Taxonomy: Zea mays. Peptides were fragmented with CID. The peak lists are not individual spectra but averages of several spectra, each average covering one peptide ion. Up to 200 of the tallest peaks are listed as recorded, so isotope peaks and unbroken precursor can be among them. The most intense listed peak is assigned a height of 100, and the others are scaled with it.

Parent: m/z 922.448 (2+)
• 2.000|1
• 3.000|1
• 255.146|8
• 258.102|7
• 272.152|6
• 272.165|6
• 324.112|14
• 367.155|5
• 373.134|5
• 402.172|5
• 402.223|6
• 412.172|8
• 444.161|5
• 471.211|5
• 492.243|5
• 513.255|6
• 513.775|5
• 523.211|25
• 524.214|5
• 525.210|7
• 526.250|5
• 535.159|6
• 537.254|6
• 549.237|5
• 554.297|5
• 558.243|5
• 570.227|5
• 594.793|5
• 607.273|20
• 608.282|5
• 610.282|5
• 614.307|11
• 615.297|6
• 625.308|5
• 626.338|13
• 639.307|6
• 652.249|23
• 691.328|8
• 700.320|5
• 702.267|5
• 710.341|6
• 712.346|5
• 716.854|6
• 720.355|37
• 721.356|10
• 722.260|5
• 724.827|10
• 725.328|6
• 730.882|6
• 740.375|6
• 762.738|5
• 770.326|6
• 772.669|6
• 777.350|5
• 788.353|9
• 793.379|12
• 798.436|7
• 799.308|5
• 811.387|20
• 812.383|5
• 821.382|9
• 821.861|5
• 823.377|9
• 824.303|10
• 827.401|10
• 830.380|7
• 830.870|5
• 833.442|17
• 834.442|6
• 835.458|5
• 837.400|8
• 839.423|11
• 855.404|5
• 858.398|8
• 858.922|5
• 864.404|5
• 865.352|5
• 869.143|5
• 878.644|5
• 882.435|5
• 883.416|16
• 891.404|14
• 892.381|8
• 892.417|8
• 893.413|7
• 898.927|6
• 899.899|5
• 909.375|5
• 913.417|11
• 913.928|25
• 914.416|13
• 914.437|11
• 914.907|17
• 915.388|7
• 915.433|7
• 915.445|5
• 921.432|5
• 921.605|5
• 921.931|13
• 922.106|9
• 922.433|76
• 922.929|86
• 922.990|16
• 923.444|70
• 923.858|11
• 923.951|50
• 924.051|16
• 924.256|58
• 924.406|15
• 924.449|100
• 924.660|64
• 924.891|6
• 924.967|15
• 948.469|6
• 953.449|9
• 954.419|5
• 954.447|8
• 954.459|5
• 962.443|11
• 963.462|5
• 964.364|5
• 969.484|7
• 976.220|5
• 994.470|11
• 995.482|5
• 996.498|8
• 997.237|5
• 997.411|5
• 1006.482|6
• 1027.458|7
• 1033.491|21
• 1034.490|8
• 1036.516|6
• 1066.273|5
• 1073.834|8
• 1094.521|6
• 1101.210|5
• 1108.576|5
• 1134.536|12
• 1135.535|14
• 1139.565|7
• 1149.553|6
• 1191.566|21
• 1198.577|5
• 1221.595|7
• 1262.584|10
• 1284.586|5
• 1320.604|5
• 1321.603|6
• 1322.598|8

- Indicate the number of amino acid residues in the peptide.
  Its length is 17 residues.

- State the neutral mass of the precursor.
  1842.881 Da, where the mass equals 2 times (m/z − 1.00728).

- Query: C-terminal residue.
  The residue is lysine (K).

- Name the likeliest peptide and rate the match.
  {"LASFYQTAAAEMENAVK": 0.99}

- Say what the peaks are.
  - parent++ M+1, 922.93
- parent++, 922.43
- parent++ M+2, 923.44
- parent++ M+3, 923.95
- parent-NH3++, 913.93
- y10, 1033.49
- b7, 811.39
- parent-NH3++ M+2, 914.91
- b11-H2O, 1135.54
- y8, 891.40
- parent-NH3++ M+1, 914.42
- b7-H2O, 793.38
- y11, 1134.54
- parent-NH3++ M+1, 914.44
- y9, 962.44
- parent-H2O++, 913.42
- y12, 1262.58
- y15-H2O++, 821.38
- b9, 953.45
- y6, 691.33
- b9 M+1, 954.45
- y8 M+1, 892.42
- y10 M+1, 1034.49
- y8 M+2, 893.41
- y15++, 830.38
- b6, 710.34
- b3, 272.17
- b10-H2O, 1006.48
- b9 M+1, 954.46
- y15++ M+1, 830.87
- b7 M+1, 812.38
- b8-H2O, 864.40
- b8, 882.44
- y9 M+1, 963.46
- b12, 1284.59
- y15-NH3++, 821.86

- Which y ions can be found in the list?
  y6, y8, y9, y10, y11, y12 and y15.

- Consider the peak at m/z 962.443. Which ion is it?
  m/z 962.443: y9, the last 9 residues (AAEMENAVK), charge 1+.